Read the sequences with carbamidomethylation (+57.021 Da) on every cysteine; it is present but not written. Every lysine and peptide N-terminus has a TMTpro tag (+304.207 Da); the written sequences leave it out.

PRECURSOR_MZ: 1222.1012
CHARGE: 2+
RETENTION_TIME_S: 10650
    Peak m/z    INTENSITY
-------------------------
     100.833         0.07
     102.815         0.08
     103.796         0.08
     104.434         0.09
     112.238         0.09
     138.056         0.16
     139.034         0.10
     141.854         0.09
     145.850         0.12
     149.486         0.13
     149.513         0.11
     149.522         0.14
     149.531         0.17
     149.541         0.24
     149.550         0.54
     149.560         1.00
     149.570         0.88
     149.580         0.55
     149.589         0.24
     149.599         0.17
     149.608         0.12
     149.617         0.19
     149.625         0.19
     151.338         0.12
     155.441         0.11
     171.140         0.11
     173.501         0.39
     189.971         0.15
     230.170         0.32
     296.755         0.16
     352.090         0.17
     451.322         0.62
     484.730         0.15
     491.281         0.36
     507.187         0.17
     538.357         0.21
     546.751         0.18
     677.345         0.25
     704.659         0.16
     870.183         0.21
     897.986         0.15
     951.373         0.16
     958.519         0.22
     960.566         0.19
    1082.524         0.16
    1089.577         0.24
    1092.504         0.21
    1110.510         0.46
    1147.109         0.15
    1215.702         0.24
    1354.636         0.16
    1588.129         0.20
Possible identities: {"ADGESCSVLMMYQESK": "90%"}
PTMs: only the fixed ones
Calculated monoisotopic mass: 2442.1726 Da
Precursor error: +6.2 ppm
Cleavages seen: 7 of 15
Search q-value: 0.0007
Protein's organism: Bos taurus
Residues whose order the peaks leave open: A1-D2, G3-E4, S5-V8, L9-M10, Y12-E14
Fragment assignments: 451.322 is y(1), 491.281 is b(2), 538.357 is y(2), 677.345 is b(4), 958.519 is y(5), 1092.504 is b(8)-H2O, 1110.510 is b(8), 1354.636 is b(10)

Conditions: The sample is from Mus musculus. Protease for the digest: trypsin. Acquisition: HCD on Orbitrap Fusion.